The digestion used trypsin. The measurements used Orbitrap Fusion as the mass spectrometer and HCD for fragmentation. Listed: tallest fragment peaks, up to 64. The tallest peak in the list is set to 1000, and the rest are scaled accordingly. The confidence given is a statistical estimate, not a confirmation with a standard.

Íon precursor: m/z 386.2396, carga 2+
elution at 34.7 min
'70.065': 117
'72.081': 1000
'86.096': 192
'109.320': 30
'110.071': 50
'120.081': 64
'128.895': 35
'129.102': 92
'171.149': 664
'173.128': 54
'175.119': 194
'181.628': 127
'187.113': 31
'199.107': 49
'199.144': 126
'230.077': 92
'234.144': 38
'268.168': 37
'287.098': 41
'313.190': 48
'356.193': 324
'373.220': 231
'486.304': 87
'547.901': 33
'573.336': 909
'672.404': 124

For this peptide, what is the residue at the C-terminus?
R, arginine.

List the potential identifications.
VVSLPTR
Posterior probability: 0.98

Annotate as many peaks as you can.
175.12  y1
373.22  y3
486.30  y4
573.34  y5
672.40  y6
199.14  b2
356.19  y3-NH3
268.17  b3-H2O
171.15  a2
199.11  int PT
70.07  imm(P)
72.08  imm(V)
86.10  imm(L/I)